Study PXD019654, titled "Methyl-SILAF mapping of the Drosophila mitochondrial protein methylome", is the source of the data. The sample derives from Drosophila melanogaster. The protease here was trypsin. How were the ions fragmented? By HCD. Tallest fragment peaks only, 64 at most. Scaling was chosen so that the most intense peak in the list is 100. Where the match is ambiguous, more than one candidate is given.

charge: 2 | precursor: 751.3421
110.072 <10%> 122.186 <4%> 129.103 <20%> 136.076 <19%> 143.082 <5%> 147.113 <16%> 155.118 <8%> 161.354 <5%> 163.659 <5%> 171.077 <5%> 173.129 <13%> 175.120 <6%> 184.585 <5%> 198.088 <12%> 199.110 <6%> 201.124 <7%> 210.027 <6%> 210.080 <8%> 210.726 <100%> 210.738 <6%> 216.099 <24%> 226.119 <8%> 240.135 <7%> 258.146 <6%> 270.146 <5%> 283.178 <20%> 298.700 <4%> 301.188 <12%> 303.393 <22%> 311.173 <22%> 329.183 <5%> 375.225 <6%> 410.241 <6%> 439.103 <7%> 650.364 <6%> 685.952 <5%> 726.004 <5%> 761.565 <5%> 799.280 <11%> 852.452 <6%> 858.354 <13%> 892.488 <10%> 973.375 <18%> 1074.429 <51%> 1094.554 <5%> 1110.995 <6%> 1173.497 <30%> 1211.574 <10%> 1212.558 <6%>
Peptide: AGSIVTDC[+57.0215]C[+57.0215]YVEK (0.99)
Mods: carbamidomethylation on C8 and carbamidomethylation on C9
Formula: C62H100N16O23S2
Monoisotopic mass: 1500.6589 Da
Precursor error: +7.2 ppm
Share of listed intensity explained: 43%
Measured neutral mass: 1500.670 Da
Order taken from the database: A1-S3, C8-Y10, V11-E12
Assigned peaks:
129.103: y1-H2O
136.076: imm(Y)
147.113: y1
198.088: b3-H2O
216.099: b3
258.146: y2-H2O
301.188: a4
311.173: b4-H2O
329.183: b4
375.225: y3
410.241: b5-H2O
858.354: y6
973.375: y7
1074.429: y8
1173.497: y9